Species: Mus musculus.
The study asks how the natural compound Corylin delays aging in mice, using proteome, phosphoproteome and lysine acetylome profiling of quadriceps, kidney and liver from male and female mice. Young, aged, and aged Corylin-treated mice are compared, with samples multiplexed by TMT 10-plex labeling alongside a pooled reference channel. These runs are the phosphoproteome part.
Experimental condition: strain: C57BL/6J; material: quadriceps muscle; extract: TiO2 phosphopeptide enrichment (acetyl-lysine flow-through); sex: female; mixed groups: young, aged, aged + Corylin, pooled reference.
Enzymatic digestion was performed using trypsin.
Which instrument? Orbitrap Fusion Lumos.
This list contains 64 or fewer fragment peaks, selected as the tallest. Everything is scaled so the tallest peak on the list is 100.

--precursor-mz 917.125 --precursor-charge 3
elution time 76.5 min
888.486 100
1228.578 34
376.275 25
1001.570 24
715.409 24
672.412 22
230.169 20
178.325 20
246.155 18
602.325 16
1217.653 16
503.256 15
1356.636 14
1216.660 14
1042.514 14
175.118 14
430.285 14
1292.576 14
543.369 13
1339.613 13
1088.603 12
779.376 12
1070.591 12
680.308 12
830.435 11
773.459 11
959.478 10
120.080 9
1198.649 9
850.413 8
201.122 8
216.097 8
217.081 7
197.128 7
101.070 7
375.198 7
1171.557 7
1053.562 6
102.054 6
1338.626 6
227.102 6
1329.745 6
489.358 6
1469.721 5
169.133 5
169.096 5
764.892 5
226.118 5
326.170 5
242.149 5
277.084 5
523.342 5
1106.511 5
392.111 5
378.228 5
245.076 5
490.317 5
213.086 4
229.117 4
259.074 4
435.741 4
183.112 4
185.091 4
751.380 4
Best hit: (+229.16)-K(+72.02)LETDISQIQGEM(+15.99)EDIVQEAR, probability 75%; or something else, probability 25%
Fragment assignments:
888.486	b_5
1228.578	y_11-64
1001.570	b_6
715.409	y_6
672.412	b_3
230.169	whole tag
246.155	y_2
602.325	y_5
1217.653	b_8 iso1
503.256	y_4
1356.636	y_12-64
1216.660	b_8
1042.514	y_9-64
175.118	y_1
430.285	b_1
1292.576	y_11
543.369	b_2
1088.603	b_7
1070.591	b_7-18
830.435	y_7
773.459	b_4
959.478	y_8
1198.649	b_8-18
201.122	internal IS
216.097	internal SQ
217.081	internal TD
101.070	imm. Q
375.198	y_3
1171.557	y_10-64
102.054	imm. E
1329.745	b_9
1469.721	y_13-64
242.149	internal QI
277.084	internal EM(+15.99)
1106.511	y_9
392.111	internal M(+15.99)ED
378.228	b_4-18(2+)
245.076	internal ED
229.117	internal DI
259.074	internal EM(+15.99)-18
435.741	b_5-18(2+)
183.112	internal IS-18